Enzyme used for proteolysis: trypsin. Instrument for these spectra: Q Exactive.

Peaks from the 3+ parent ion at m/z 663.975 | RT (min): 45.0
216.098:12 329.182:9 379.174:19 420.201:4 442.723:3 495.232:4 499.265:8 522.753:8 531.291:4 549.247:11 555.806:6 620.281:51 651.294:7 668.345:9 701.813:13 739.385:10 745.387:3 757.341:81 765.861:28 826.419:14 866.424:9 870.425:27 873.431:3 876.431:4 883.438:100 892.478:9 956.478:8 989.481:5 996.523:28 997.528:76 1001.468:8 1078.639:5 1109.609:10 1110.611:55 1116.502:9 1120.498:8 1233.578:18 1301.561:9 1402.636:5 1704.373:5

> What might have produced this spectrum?
DESKKTANDMIHAENMR
ID confidence: 0.99

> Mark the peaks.
mz,ion
379.174,y6++
420.201,y3
495.232,b9++
549.247,y4
620.281,y5
651.294,y11++
701.813,y12++
757.341,y6
765.861,y13++
870.425,y7
873.431,y15++
1001.468,y8
1116.502,y9
1120.498,b10
1233.578,b11
1301.561,y11
1402.636,y12

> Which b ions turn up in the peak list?
b9, b10 and b11.

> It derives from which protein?
Moesin (Msn, P26041), residues 534 to 550.

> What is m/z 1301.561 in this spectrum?
You are looking at y11 at m/z 1301.561, which corresponds to the last 11 residues (ANDMIHAENMR), charge 1+.